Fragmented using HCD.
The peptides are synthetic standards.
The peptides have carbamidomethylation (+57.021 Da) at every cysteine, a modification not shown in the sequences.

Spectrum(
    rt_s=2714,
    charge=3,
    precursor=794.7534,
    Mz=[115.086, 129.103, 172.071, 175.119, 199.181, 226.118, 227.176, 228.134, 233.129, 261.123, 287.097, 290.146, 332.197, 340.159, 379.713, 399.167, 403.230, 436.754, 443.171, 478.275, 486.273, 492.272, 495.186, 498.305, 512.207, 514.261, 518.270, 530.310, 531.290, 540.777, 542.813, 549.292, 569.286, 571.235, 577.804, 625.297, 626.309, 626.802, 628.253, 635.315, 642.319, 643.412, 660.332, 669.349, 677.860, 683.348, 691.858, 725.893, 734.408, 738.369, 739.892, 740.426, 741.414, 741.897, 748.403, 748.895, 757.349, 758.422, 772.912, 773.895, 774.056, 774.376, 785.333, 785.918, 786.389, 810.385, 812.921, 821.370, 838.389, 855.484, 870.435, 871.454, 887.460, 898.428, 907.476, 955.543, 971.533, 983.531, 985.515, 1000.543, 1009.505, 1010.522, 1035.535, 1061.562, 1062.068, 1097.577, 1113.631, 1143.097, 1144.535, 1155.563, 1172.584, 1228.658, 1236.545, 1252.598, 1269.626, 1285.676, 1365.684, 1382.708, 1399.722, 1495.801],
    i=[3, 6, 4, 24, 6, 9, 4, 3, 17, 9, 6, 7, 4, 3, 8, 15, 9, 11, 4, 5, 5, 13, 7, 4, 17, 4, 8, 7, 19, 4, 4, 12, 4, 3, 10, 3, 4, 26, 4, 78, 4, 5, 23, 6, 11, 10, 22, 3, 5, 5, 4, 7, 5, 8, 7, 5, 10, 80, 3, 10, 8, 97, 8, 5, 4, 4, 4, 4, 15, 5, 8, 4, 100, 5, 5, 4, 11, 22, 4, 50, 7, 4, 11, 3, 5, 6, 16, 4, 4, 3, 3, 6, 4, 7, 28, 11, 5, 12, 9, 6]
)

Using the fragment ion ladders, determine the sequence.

Converting the precursor at m/z 794.7534 (3+) to neutral mass gives 2381.238 Da.

y ladder, starting at 19.018 for water plus a proton, read from the C-terminus:
y1 175.119: +156.101 = R
y2 290.146: +115.027 = D
y3 403.230: +113.084 = L/I
y4 531.290: +128.060 = Q
y5 660.332: +129.042 = E
y6 774.376: +114.044 = N
y7 887.460: +113.084 = L/I
y8 1000.543: +113.083 = L/I
y9 1113.631: +113.088 = L/I
y10 1228.658: +115.027 = D
y11 1285.676: +57.018 = G
y12 1399.722: +114.046 = N
From the end of the y ladder to the whole peptide (MH+): 982.52 = a gap of unknown composition

b series, read from the N-terminus, beginning at a proton (1.007):
b2 261.123: +260.116 = a gap that could be L/I + M(+15.99), or P + Y
b4 530.310: +269.187 = a gap that could be L/I + R
b6 758.422: +228.112 = a gap that could be D + L/I, or E + V, or M + P
b8 983.531: +225.109 = a gap that could be P + Q
b9 1097.577: +114.046 = N
b11 1269.626: +172.049 = a gap that could be D + G
b12 1382.708: +113.082 = L/I
b13 1495.801: +113.093 = L/I

The steps fix <gap 260.116><gap 269.187><gap 228.112><gap 225.109>NGDLLLNEQLDR, where a mass stands for residues that they leave open. L is written for L/I.

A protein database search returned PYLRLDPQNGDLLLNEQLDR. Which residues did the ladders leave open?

PY weighs 260.116, for the gap of 260.116.
LR weighs 269.185, for the gap of 269.187.
LD weighs 228.111, for the gap of 228.112.
PQ weighs 225.111, for the gap of 225.109.
The whole peptide comes to 2381.234 Da, against 2381.238 measured.

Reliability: 99%
Peak annotations:
- 172.071: internal-NG
- 175.119: y(1)
- 199.181: internal-LL-CO
- 226.118: internal-PQ
- 227.176: internal-LL
- 228.134: internal-LN
- 233.129: a(2)
- 261.123: b(2)
- 287.097: internal-NGD
- 290.146: y(2)
- 379.713: b(6)++
- 403.230: y(3)
- 492.272: b(8)++
- 498.305: internal-LRLD
- 514.261: y(4)-NH3
- 530.310: b(4)
- 531.290: y(4)
- 540.777: b(9)-NH3++
- 549.292: b(9)++
- 569.286: b(10)-NH3++
- 577.804: b(10)++
- 625.297: internal-PQNGDL
- 626.309: b(11)-H2O++
- 626.802: b(11)-NH3++
- 635.315: b(11)++
- 642.319: y(5)-H2O
- 660.332: y(5)
- 683.348: b(12)-NH3++
- 691.858: b(12)++
- 739.892: b(13)-NH3++
- 748.403: b(13)++
- 757.349: y(6)-NH3
- 758.422: b(6)
- 774.376: y(6)
- 812.921: y(14)++
- 870.435: y(15)++
- 887.460: y(7)
- 955.543: a(8)
- 983.531: b(8)
- 1000.543: y(8)
- 1061.562: y(18)++
- 1062.068: y(18)++ M+1
- 1097.577: b(9)
- 1113.631: y(9)
- 1143.097: y(19)++
- 1228.658: y(10)
- 1252.598: b(11)-NH3
- 1269.626: b(11)
- 1285.676: y(11)
- 1365.684: b(12)-NH3
- 1382.708: b(12)
- 1399.722: y(12)
- 1495.801: b(13)